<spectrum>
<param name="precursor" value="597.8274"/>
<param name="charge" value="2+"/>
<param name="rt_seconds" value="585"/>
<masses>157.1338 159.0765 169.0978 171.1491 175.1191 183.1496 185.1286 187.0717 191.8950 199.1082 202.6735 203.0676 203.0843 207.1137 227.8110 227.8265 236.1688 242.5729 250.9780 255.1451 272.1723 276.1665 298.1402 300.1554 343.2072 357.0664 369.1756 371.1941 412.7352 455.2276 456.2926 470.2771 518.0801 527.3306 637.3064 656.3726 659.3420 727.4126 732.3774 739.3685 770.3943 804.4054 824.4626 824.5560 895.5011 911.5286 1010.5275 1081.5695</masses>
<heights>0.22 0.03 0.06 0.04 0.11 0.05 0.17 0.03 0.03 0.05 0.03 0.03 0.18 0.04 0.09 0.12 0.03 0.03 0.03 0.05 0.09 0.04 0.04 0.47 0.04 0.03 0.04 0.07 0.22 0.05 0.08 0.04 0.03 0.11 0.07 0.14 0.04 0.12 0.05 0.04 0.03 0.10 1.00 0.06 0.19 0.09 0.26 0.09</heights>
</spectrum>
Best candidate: LADAPAEALAPR (secure)
Molecular formula: C52H87N15O17
Calculated mass: 1193.6404 Da
Error: -0.2 ppm
Intensity explained: 73%
Measured neutral mass: 1193.640 Da
Identified fragments:
mz,ion
175.1191,y1
272.1723,y2
343.2072,y3
456.2926,y4
527.3306,y5
656.3726,y6
727.4126,y7
824.4626,y8
412.7352,y8^2
895.5011,y9
1010.5275,y10
1081.5695,y11
185.1286,b2
300.1554,b3
371.1941,b4
739.3685,b8
255.1451,y2-NH3
157.1338,a2
159.0765,internal AD-CO
169.0978,internal AP
187.0717,internal AD
298.1402,internal PAE
369.1756,internal APAE

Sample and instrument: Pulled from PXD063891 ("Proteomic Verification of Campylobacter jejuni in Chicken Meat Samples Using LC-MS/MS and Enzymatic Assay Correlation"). The proteins had been digested by trypsin. Acquired on Orbitrap Exploris 240.